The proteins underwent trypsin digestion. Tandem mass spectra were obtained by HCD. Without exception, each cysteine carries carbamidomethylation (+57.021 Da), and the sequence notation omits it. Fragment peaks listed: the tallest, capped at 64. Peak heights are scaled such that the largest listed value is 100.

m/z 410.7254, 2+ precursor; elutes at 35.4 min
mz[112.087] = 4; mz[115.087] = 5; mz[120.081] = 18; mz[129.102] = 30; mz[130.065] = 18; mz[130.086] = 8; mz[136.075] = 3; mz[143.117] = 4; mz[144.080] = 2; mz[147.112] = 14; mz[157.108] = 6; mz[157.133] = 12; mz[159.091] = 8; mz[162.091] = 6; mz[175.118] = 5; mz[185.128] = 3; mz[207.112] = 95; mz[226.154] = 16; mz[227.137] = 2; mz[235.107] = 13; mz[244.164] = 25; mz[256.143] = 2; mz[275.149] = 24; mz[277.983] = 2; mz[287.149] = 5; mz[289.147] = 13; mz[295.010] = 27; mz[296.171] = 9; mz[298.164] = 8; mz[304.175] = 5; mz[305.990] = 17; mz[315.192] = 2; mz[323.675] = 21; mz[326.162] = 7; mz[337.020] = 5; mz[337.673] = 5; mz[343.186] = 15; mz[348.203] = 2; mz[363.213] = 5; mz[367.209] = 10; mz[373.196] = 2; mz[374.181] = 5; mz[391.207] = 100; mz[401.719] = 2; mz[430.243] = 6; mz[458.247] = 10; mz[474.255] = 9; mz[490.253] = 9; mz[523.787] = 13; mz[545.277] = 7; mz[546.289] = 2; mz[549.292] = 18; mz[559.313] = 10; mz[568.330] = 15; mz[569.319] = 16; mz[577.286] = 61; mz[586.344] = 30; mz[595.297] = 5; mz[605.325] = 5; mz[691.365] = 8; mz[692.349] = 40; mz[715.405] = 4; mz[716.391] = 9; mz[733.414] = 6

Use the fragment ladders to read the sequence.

Neutral mass 819.436 Da (precursor m/z 410.7254, 2+).

y series, C-terminal end first, starting from the mass of water plus a proton (19.018):
y1 147.112: +128.094 = K
y2 244.164: +97.052 = P
y3 430.243: +186.079 = W
y4 586.344: +156.101 = R
y5 733.414: +147.070 = F
Mass difference, last y ion to MH+: 87.03 = S

b ladder as read from the N-terminus, with a proton (1.007) as the base:
b2 235.107: +234.100 = possibly A + Y, or F + S, or H + P (order not shown)
b3 391.207: +156.100 = R
b4 577.286: +186.079 = W
From the final b ion to the whole peptide (MH+ minus water): 225.15 = possibly K + P (order not shown)

The peptide assignment is SFRWPK, for which the calculated mass is 819.439 Da.

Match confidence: high
Marked peaks: b3 (391.207) | a2 (207.112) | b4 (577.286) | y1-H2O (129.102) | y4 (586.344) | y2 (244.164) | F immonium (120.081) | a4 (549.292) | y4-NH3 (569.319) | y2-H2O (226.154) | internal RW (343.186) | y4-H2O (568.330) | y1 (147.112) | b2 (235.107) | b4++ (289.147) | y5++ (367.209) | internal FRW (490.253) | y5-NH3 (716.391) | y1-NH3 (130.086) | W immonium (159.091) | y5 (733.414) | y3 (430.243) | a3 (363.213) | internal FR (304.175) | b5++ (337.673) | b3-NH3 (374.181) | R-NH3 immonium (112.087) | parent-H2O++ (401.719) | y2-NH3 (227.137) | internal RW-CO (315.192) | b3-H2O (373.196)